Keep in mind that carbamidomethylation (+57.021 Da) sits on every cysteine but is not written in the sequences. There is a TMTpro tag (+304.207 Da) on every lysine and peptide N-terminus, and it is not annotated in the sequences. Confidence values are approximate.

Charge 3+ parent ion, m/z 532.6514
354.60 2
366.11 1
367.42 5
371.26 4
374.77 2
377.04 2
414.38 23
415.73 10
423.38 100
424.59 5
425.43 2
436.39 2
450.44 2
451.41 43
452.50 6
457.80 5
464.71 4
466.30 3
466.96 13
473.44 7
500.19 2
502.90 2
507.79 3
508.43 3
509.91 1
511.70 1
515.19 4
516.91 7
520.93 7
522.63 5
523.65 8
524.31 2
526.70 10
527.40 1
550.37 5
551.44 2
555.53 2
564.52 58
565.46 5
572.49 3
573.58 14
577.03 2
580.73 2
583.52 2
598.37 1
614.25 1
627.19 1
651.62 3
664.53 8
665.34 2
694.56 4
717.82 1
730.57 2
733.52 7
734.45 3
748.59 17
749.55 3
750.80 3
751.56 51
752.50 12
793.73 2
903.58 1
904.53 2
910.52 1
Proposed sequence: MVESPPSLK
Certainty: 99%
Runners-up: none in contention
Modifications: only the fixed ones
Calculated monoisotopic mass: 1594.9250 Da
Intensity explained: 77%
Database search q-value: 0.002
Protein match: GDP-Man:Man(3)GlcNAc(2)-PP-Dol alpha-1,2-mannosyltransferase (ALG11, Q2TAA5)
Position in protein: 330-338
Taxon: Homo sapiens
Fragment matches: {"y1": 451.41, "y2": 564.52, "y3": 651.62, "y4": 748.59, "y5(2+)": 423.38, "y6(2+)": 466.96, "b3": 664.53, "b4": 751.56, "b6(2+)": 473.44, "b7(2+)": 516.91, "b8(2+)": 573.58, "y5-H2O(2+)": 414.38, "b4-H2O": 733.52, "b5-H2O(2+)": 415.73, "precursor-H2O(3+)": 526.70, "y1 isotope": 452.50, "y2 isotope": 565.46, "b3 isotope": 665.34, "b4-H2O isotope": 734.45, "y4 isotope": 749.55, "b4 isotope": 752.50}

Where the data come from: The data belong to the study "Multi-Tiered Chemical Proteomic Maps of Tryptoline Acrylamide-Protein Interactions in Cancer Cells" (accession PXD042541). This sample is of Homo sapiens origin. The sample: strain: Ramos; material: cells. The digest was prepared with trypsin. The fragments were produced by CID. The fragment scans are low resolution (about ±0.5 m/z).